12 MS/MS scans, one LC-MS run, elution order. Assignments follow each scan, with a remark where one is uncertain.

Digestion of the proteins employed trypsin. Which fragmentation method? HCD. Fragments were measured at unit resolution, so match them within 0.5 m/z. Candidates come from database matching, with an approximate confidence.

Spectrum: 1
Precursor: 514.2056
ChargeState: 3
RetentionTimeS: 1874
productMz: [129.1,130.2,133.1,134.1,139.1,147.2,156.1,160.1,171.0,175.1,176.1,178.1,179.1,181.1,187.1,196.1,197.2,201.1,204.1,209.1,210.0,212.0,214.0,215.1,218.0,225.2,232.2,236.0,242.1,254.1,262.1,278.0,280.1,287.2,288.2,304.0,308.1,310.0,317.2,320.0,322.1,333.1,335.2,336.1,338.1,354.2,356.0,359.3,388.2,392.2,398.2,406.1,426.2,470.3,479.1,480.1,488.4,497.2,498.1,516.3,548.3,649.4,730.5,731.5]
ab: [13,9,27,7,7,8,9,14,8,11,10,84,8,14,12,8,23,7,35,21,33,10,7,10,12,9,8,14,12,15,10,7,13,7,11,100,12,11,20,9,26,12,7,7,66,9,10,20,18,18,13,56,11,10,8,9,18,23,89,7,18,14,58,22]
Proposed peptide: EPGC(cam)GC(cam)C(cam)ATC(cam)ALGK
How sure: 0.90
PTMs: carbamidomethylation on C4, carbamidomethylation on C6, carbamidomethylation on C7 and carbamidomethylation on C10 | Chemical formula: C58H97N19O22S4 | Theoretical neutral mass: 1539.5938 Da | Observed mass: 1539.595 Da | Stretches of unproven order: E1-A8
Interpreted peaks: 129.1 y1-H2O+ | 147.2 y1+ | 187.1 y2-NH3+ | 204.1 y2+ | 209.1 b2-H2O+ | 317.2 y3+ | 388.2 y4+ | 426.2 b4-H2O+ | 497.2 b9++ | 548.3 y5+ | 649.4 y6+

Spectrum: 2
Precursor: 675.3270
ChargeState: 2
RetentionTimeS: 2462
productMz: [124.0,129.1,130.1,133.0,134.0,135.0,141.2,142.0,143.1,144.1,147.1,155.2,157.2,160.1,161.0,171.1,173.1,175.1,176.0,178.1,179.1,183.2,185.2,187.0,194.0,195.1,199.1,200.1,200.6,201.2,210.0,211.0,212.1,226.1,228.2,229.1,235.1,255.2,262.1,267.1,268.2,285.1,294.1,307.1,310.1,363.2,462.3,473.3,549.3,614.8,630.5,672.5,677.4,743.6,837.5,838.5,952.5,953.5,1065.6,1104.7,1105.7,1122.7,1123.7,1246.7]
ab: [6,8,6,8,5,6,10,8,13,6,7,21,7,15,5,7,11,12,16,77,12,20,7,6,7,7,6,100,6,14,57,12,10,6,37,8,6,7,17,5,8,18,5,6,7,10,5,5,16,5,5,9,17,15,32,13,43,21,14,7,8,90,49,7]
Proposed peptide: NIGLDC(cam)QSVTSR
How sure: 0.99
PTMs: carbamidomethylation on C6 | Chemical formula: C53H92N18O21S | Theoretical neutral mass: 1348.6405 Da | Observed mass: 1348.639 Da | Stretches of unproven order: N1-I2
Interpreted peaks: 157.2 y1-H2O+ | 175.1 y1+ | 200.1 a2+ | 210.0 b2-H2O+ | 228.2 b2+ | 262.1 y2+ | 267.1 b3-H2O+ | 268.2 b3-NH3+ | 285.1 b3+ | 363.2 y3+ | 462.3 y4+ | 549.3 y5+ | 677.4 y6+ | 837.5 y7+ | 838.5 y7+ 13C | 952.5 y8+ | 953.5 y8+ 13C | 1065.6 y9+ | 1104.7 y10-H2O+ | 1122.7 y10+ | 1123.7 y10+ 13C

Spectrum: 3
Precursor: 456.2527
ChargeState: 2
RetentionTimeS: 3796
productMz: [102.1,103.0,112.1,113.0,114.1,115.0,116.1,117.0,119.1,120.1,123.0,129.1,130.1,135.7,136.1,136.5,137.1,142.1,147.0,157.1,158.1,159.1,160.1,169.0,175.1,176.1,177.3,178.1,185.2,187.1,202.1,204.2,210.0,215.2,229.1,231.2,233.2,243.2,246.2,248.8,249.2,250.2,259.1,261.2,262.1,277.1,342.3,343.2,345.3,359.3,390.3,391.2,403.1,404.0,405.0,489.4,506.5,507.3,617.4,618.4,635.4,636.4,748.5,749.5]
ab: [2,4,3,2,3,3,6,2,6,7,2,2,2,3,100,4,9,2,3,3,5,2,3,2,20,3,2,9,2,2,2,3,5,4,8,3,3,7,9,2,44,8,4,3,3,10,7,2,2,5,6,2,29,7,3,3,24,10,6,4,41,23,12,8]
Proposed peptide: YLEFLAR
How sure: 0.99
PTMs: none | Chemical formula: C44H66N10O11 | Theoretical neutral mass: 910.4913 Da | Observed mass: 910.491 Da | Stretches of unproven order: none
Interpreted peaks: 120.1 imm F | 157.1 y1-H2O+ | 158.1 y1-NH3+ | 175.1 y1+ | 229.1 y2-NH3+ | 246.2 y2+ | 249.2 a2+ | 259.1 b2-H2O+ | 277.1 b2+ | 342.3 y3-NH3+ | 359.3 y3+ | 489.4 y4-NH3+ | 506.5 y4+ | 507.3 y4+ 13C | 617.4 y5-H2O+ | 635.4 y5+ | 748.5 y6+

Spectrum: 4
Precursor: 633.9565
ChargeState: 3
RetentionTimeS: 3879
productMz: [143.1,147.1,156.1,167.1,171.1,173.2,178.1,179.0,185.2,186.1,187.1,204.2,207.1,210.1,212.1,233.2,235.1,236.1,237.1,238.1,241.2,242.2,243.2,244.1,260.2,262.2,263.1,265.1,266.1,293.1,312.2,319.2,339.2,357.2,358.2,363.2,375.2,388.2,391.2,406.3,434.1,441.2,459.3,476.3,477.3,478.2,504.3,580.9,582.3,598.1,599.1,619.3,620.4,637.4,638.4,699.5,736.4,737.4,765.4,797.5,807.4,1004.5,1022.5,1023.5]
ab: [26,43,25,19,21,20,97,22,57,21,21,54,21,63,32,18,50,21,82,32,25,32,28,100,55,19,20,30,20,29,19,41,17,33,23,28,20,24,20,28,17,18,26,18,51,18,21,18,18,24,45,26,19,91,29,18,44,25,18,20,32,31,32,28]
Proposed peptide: AGDFIC(cam)TLGGTAVC(cam)GTDGK
How sure: 0.99
PTMs: carbamidomethylation on C6 and carbamidomethylation on C14 | Chemical formula: C78H126N22O29S2 | Theoretical neutral mass: 1898.8502 Da | Observed mass: 1898.848 Da | Stretches of unproven order: A1-D3, C6-T7, G9-T11, G15-T16
Interpreted peaks: 147.1 y1+ | 204.2 y2+ | 244.1 b3+ | 319.2 y3+ | 391.2 b4+ | 459.3 b9-H2O++ or y5-H2O+ | 476.3 a5+ | 477.3 y5+ | 478.2 y5+ 13C | 504.3 b5+ | 637.4 y6+ | 638.4 y6+ 13C | 736.4 y7+ | 737.4 y7+ 13C | 765.4 b7+ | 807.4 y8+ | 1022.5 y11+

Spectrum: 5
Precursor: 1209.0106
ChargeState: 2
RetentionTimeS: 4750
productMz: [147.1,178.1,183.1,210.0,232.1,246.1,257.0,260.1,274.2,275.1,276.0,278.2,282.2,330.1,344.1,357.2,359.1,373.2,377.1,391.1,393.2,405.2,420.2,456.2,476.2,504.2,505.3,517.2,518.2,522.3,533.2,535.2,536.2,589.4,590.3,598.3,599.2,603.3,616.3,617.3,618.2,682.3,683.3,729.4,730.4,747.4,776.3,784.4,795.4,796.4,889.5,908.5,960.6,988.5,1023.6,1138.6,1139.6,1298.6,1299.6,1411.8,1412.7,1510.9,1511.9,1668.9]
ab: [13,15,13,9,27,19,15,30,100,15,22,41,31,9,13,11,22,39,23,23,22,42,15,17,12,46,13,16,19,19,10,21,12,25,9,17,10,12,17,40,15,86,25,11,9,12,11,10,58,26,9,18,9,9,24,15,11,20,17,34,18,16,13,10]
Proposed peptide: IC(cam)VC(cam)DTGTVLC(cam)DDIIC(cam)EDMK
How sure: 0.99
PTMs: carbamidomethylation on C2, carbamidomethylation on C4, carbamidomethylation on C11 and carbamidomethylation on C16 | Chemical formula: C96H161N25O37S5 | Theoretical neutral mass: 2416.0089 Da | Observed mass: 2416.007 Da | Stretches of unproven order: I1-C2, D5-T6, G7-V9
Interpreted peaks: 147.1 y1+ | 246.1 a2+ | 260.1 y2-H2O+ | 274.2 b2+ | 278.2 y2+ | 373.2 b3+ | 393.2 y3+ | 504.2 y4-H2O+ | 522.3 y4+ | 533.2 b4+ | 682.3 y5+ | 683.3 y5+ 13C | 795.4 y6+ | 796.4 y6+ 13C | 889.5 b8-H2O+ | 908.5 y7+ | 988.5 b9-H2O+ | 1023.6 y8+ | 1138.6 y9+ | 1139.6 y9+ 13C | 1298.6 y10+ | 1299.6 y10+ 13C | 1411.8 y11+ | 1412.7 y11+ 13C | 1668.9 y14+

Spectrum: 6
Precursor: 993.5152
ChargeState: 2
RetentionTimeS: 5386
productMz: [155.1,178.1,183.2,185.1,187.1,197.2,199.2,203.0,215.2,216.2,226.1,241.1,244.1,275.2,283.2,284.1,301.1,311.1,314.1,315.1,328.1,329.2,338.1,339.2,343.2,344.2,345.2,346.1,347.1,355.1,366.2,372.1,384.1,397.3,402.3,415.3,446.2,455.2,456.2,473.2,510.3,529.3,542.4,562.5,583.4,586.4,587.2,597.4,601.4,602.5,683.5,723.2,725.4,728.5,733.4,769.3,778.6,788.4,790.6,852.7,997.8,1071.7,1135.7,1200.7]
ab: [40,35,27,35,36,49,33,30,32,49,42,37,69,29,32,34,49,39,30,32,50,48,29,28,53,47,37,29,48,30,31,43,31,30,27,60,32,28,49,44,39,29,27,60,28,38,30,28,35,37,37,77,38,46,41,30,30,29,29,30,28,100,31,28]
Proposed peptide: LTNEGAISEPVFAFYLSK
How sure: 0.90
PTMs: none | Chemical formula: C93H140N20O28 | Theoretical neutral mass: 1985.0146 Da | Observed mass: 1985.016 Da | Stretches of unproven order: L1-T2, N3-A6, I7-S8, P10-F12, A13-F14, L16-K18
Interpreted peaks: 187.1 a2+ | 197.2 b2-H2O+ | 215.2 b2+ | 301.1 a3+ | 347.1 y3+ | 510.3 y4+ | 586.4 b6+ | 728.5 y6+ | 1071.7 y9+ | 1200.7 y10+

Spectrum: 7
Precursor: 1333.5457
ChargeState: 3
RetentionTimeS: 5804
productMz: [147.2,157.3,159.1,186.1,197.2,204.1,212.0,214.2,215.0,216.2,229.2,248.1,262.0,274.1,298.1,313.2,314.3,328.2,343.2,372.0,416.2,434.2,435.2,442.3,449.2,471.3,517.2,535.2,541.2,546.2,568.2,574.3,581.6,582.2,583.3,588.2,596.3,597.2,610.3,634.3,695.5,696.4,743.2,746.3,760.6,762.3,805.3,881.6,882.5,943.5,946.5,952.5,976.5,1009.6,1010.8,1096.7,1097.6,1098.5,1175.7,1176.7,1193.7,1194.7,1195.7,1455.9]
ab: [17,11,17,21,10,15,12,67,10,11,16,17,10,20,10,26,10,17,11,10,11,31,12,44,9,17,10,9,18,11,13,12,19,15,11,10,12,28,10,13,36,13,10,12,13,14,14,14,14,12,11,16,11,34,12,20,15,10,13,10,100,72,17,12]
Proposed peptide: VNVEVSAEDMLTC(cam)C(cam)GSEC(cam)GDGC(cam)NGGFPSGAWNFWTK
How sure: 0.90
PTMs: carbamidomethylation on C13, carbamidomethylation on C14, carbamidomethylation on C18 and carbamidomethylation on C22 | Chemical formula: C167H244N46O59S5 | Theoretical neutral mass: 3997.6110 Da | Observed mass: 3997.615 Da | Stretches of unproven order: V1-N2, S6-D9, M10-F26, N32-F33
Interpreted peaks: 147.2 y1+ | 159.1 imm W | 186.1 a2+ | 197.2 b2-NH3+ | 214.2 b2+ | 248.1 y2+ | 313.2 b3+ | 416.2 y3-H2O+ | 434.2 y3+ | 435.2 y3+ 13C | 442.3 b4+ | 541.2 b5+ | 610.3 b6-H2O+ | 695.5 y5+ | 696.4 y5+ 13C | 881.6 y6+ | 943.5 b9+ | 952.5 y7+ | 1009.6 y8+ | 1010.8 y8+ 13C | 1096.7 y9+ | 1097.6 y9+ 13C | 1193.7 y10+ | 1194.7 y10+ 13C

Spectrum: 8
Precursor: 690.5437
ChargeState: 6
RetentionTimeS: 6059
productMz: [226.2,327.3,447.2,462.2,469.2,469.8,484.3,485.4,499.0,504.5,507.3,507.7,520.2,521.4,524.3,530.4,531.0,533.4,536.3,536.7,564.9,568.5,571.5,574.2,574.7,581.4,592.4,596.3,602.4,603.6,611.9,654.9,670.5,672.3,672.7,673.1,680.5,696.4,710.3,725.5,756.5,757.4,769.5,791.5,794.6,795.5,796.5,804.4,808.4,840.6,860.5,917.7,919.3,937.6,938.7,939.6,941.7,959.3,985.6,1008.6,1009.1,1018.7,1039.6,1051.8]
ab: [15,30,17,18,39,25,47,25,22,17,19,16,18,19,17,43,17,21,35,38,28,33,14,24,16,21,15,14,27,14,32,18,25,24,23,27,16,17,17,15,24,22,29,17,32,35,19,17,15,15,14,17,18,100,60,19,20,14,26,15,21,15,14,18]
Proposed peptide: LRVDPVNFKLLSHSLLVTLAC(cam)HLPNDFTPAVHASLDK
How sure: 0.99
PTMs: carbamidomethylation on C21 | Chemical formula: C188H301N51O52S | Theoretical neutral mass: 4137.2197 Da | Observed mass: 4137.219 Da | Stretches of unproven order: L1-D4, K9-L15, L16-L23, P24-T28, A33-K37
Interpreted peaks: 484.3 b4+ | 533.4 y5+ | 581.4 b5+ | 670.5 y6+ | 680.5 b6+ | 756.5 y14++ | 769.5 y7+ | 794.6 b7+ | 840.6 y8+ | 860.5 b15++ | 937.6 y9+ | 938.7 y9+ 13C | 941.7 b8+

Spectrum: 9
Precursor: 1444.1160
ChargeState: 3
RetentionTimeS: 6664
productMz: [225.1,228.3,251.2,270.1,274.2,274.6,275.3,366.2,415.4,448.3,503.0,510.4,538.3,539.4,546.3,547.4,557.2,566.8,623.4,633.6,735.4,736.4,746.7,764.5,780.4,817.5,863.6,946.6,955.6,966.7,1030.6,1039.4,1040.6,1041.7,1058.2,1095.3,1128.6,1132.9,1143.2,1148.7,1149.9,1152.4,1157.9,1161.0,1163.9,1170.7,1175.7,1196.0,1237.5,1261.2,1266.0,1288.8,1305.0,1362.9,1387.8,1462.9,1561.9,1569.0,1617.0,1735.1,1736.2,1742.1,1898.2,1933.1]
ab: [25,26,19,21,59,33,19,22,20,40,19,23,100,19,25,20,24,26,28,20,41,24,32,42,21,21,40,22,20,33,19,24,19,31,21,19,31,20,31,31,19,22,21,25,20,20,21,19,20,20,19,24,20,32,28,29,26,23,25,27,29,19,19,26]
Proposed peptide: LLSHSLLVTLAC(cam)HLPNDFTPAVHASLDKFLANVSTVLTSK
How sure: 0.90
PTMs: carbamidomethylation on C12 | Chemical formula: C196H317N51O57S | Theoretical neutral mass: 4329.3195 Da | Observed mass: 4329.326 Da | Stretches of unproven order: L1-S5, T9-A11, C12-L14, P15-A24, S25-F29, L30-A31, N32-V33, S34-T35, L37-K40
Interpreted peaks: 270.1 b5++ | 274.2 y5++ | 448.3 y4+ | 510.4 y10++ or a5+ | 538.3 b5+ | 566.8 y11++ | 623.4 a6+ | 735.4 y7+ | 736.4 y7+ 13C | 764.5 b7+ | 780.4 b14++ | 817.5 y8-NH3+ | 863.6 b8+ | 946.6 b9-H2O+ | 1128.6 b31+++ | 1148.7 b11+ | 1149.9 b11+ 13C | 1305.0 b24++ | 1933.1 b36-H2O++

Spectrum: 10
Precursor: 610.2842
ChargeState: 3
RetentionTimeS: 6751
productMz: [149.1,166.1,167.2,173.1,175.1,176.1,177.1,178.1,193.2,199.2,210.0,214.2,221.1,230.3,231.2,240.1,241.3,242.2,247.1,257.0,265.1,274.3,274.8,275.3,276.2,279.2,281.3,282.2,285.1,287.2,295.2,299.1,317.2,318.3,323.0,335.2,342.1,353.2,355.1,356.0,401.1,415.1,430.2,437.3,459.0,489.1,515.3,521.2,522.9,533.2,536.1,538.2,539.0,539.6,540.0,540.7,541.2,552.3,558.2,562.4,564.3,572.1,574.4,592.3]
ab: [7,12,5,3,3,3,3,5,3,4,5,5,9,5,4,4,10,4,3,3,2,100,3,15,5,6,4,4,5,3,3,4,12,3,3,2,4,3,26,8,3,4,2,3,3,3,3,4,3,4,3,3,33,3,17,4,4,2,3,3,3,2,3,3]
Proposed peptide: EFDFVEDAETVESRR
How sure: 0.40
Observed mass: 1827.831 Da
Interpreted peaks: 166.1 y2++ | 175.1 y1+ | 274.3 y4++ | 355.1 y9+++ | 539.0 b4+

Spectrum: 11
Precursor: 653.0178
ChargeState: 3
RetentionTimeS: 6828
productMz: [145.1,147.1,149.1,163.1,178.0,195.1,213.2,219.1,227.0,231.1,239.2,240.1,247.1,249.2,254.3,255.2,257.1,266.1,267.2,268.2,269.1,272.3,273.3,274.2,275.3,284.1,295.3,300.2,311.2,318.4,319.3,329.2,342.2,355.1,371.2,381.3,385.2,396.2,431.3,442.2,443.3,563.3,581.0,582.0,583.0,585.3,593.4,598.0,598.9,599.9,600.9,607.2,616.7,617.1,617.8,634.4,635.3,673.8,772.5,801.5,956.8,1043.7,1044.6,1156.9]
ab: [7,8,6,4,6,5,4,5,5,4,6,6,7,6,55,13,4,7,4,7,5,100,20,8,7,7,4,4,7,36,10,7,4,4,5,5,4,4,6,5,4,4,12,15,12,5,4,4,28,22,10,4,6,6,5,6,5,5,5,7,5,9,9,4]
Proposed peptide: SGSQLEQAISALIDLFHK
How sure: 0.95
PTMs: none | Chemical formula: C87H141N23O28 | Theoretical neutral mass: 1956.0316 Da | Observed mass: 1956.032 Da | Stretches of unproven order: S1-G2, S3-A8, S10-L12, I13-L15, F16-H17
Interpreted peaks: 145.1 b2+ | 147.1 y1+ | 342.2 b4-H2O+ | 431.3 y3+ | 585.3 b6-NH3+ | 593.4 b12++ | 772.5 y6+ | 801.5 b8+ | 1043.7 y9+

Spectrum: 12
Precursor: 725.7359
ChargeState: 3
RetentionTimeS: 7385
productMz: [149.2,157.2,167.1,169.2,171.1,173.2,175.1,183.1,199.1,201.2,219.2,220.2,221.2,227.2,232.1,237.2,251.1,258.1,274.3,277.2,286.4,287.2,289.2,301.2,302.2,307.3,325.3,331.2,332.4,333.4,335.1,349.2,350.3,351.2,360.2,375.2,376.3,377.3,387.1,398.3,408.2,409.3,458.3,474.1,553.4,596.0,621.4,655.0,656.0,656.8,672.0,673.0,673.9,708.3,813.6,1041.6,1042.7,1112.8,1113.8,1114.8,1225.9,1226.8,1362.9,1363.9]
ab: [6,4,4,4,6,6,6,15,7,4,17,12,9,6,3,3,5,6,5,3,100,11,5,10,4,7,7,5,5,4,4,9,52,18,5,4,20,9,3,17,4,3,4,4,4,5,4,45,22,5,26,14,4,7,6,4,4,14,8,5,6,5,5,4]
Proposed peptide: (ac)-SSLGEAIIHLAIDLFHQIR
How sure: 0.99
PTMs: acetylation on the N-terminus | Chemical formula: C99H159N27O28 | Theoretical neutral mass: 2174.1848 Da | Observed mass: 2174.186 Da | Stretches of unproven order: S1-G4, E5-H9, I12-F15, H16-I18
Interpreted peaks: 157.2 y1-H2O+ | 175.1 y1+ | 199.1 b2-H2O+ | 277.2 y4++ | 387.1 b4+ | 553.4 y4+ | 1041.6 y8+ | 1112.8 y9+ | 1113.8 y9+ 13C | 1225.9 y10+ | 1226.8 y10+ 13C